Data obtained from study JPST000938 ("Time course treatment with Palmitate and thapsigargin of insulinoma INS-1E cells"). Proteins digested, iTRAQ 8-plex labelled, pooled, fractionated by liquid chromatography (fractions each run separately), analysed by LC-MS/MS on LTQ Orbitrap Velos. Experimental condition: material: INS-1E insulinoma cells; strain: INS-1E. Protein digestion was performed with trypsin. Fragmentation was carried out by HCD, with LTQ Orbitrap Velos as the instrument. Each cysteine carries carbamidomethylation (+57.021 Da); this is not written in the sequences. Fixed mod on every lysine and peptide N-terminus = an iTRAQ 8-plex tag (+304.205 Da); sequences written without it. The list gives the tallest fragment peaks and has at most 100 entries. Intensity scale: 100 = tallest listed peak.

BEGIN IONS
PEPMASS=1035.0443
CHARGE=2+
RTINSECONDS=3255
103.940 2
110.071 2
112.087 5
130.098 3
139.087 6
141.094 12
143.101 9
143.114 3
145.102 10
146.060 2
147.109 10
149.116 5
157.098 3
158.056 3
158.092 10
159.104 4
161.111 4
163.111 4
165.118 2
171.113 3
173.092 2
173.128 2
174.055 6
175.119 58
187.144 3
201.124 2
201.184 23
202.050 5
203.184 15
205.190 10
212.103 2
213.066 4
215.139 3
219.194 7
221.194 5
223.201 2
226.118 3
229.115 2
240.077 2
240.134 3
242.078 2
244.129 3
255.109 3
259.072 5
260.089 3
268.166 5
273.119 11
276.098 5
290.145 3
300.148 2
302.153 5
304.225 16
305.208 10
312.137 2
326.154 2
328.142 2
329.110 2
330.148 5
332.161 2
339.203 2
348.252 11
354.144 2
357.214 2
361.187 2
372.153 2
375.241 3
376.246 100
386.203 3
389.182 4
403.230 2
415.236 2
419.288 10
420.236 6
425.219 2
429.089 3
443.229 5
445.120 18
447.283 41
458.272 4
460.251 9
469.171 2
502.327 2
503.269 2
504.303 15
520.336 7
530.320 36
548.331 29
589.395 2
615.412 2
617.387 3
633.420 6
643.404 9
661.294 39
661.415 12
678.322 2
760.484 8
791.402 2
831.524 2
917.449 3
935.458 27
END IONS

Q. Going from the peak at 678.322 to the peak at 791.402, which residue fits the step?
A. Observed difference: 113.080. Matching residue: leucine or isoleucine (L/I). Residue mass: 113.084.

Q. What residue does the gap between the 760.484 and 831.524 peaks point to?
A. Delta = 71.040; match: alanine (A) (residue mass 71.037).

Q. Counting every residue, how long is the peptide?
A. Residue count: 17.

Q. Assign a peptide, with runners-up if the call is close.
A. AATIVATSDGSLW(diox)GLDR
Probability: 90%

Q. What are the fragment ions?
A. Imm-R-NH3 at 112.087 | internal VA-CO at 143.114 | y_1-NH3 at 158.092 | internal VA at 171.113 | internal AT at 173.092 | internal SL-CO at 173.128 | y_1 at 175.119 | internal TI-CO at 187.144 | internal SL at 201.124 | internal TI at 215.139 | internal LD at 229.115 | internal SDG-H2O at 242.078 | internal SDG at 260.089 | y_2-NH3 at 273.119 | internal W(diox)G at 276.098 | y_2 at 290.145 | whole tag at 305.208 | internal LW(diox) at 332.161 | a_1 at 348.252 | b_1 at 376.246 | y_3-NH3 at 386.203 | internal LW(diox)G at 389.182 | y_3 at 403.230 | a_2 at 419.288 | y_4-NH3 at 443.229 | b_2 at 447.283 | y_4 at 460.251 | a_3 at 520.336 | b_3-H2O at 530.320 | b_3 at 548.331 | a_4 at 633.420 | b_4-H2O at 643.404 | y_5-NH3 at 661.294 | b_4 at 661.415 | y_5 at 678.322 | b_5 at 760.484 | y_6 at 791.402 | b_6 at 831.524 | y_8-H2O at 917.449 | y_8 at 935.458